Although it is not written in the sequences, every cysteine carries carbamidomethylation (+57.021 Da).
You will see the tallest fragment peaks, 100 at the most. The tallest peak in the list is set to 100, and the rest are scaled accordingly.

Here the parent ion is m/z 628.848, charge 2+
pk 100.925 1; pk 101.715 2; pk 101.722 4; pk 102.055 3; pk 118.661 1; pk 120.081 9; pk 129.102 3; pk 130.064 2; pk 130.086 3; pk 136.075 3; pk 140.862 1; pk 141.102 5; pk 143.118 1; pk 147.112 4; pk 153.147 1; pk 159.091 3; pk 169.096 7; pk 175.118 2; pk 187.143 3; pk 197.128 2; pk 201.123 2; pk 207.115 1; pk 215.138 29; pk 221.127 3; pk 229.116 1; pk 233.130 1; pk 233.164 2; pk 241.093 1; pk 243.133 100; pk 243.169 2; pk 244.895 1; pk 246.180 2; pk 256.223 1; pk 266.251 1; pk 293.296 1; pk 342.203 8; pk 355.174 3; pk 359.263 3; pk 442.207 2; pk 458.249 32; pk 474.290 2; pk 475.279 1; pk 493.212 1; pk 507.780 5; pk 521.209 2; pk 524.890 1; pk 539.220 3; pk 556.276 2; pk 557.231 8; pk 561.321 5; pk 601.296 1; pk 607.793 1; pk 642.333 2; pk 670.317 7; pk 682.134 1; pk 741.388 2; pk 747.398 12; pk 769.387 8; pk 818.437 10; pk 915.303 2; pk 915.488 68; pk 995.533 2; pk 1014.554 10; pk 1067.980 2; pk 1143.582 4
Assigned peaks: 102.06 E immonium, 129.10 y1-H2O, 130.09 y1-NH3, 141.10 int(PA-CO), 147.11 y1, 159.09 W immonium, 169.10 int(PA), 197.13 int(VP), 201.12 int(EV-CO), 215.14 a2, 229.12 int(EV), 243.13 b2, 246.18 y2, 342.20 b3, 355.17 int(PAW), 359.26 y3, 442.21 int(PAWS), 458.25 y8(2+), 474.29 y4, 507.78 y9(2+), 557.23 int(PAWSD), 561.32 y5, 670.32 int(PAWSDL), 747.40 y6, 818.44 y7, 915.49 y8, 1014.55 y9
First choice: IEVPAWSDLVK (secure, 99%)
PTMs: none; Calculated mass: 1255.6812 Da; Explained intensity: 80%; Bond coverage: 9 of 10; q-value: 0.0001; Order not shown by the fragments: I1-E2

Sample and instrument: Species of origin: Marchantia polymorpha. Recorded for this sample: run type: fraction series; material: thallus with rhizoids; pooled conditions: Tak-1, Tak-2, Mpfer-1, Mpmri-1; extract: strong cation exchange fractionation; fraction: SCX fraction 7. Digested with trypsin. Instrument: Q Exactive Plus; fragmentation: HCD.